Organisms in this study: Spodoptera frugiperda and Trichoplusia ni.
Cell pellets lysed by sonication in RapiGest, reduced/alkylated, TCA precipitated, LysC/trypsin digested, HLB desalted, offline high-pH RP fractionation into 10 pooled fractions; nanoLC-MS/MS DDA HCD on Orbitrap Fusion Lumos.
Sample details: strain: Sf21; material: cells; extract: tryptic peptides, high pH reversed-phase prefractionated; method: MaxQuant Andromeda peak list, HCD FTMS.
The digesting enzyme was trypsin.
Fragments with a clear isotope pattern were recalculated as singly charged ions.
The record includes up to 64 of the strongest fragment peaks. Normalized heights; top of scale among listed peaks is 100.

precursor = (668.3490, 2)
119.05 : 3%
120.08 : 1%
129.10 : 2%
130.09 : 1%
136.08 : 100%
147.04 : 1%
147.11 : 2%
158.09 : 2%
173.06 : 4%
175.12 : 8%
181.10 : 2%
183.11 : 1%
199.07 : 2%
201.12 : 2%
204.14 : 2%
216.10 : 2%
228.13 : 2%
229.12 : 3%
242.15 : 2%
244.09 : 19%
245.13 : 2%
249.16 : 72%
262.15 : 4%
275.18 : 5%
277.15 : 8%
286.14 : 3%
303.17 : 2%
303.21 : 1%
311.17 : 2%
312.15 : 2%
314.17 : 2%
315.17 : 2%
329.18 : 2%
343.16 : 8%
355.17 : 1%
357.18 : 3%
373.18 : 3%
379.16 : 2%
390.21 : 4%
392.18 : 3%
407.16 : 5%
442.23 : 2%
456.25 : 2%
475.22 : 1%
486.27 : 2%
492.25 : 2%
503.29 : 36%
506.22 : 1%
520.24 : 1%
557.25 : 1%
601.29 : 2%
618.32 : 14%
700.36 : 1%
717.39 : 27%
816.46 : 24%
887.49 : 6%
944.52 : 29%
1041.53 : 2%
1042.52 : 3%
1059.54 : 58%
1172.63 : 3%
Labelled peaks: 175.12 y1 | 262.15 y2 | 390.21 y3 | 503.29 y4 | 618.32 y5 | 717.39 y6 | 816.46 y7 | 887.49 y8 | 944.52 y9 | 1059.54 y10 | 1172.63 y11 | 277.15 b2 | 392.18 b3 | 520.24 b5 | 158.09 y1-17 | 245.13 y2-17 | 373.18 y3-17 | 486.27 y4-17 | 1041.53 y10-18 | 1042.52 y10-17 | 601.29 b6-18 | 700.36 b7-18 | 249.16 a2 | 492.25 a5 | 173.06 internal DG | 201.12 internal ID-28 | 216.10 internal QS | 228.13 internal GAV | 229.12 internal ID | 242.15 internal LQ | 244.09 internal DGA | 286.14 internal IDG | 311.17 internal LQS-18 | 314.17 internal VVD | 329.18 internal LQS | 343.16 internal DGAV | 357.18 internal DLQ | 456.25 internal VDLQ | 136.08 imm. Y
What it could be:
- YIDGAVVDLQSR | 0.99
PTMs: none
Calculated mass: 1334.6830 Da
Mass error: +0.3 ppm
Matched intensity: 91%
Cleavages seen: 11 of 11
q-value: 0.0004
Residues whose order the peaks leave open: none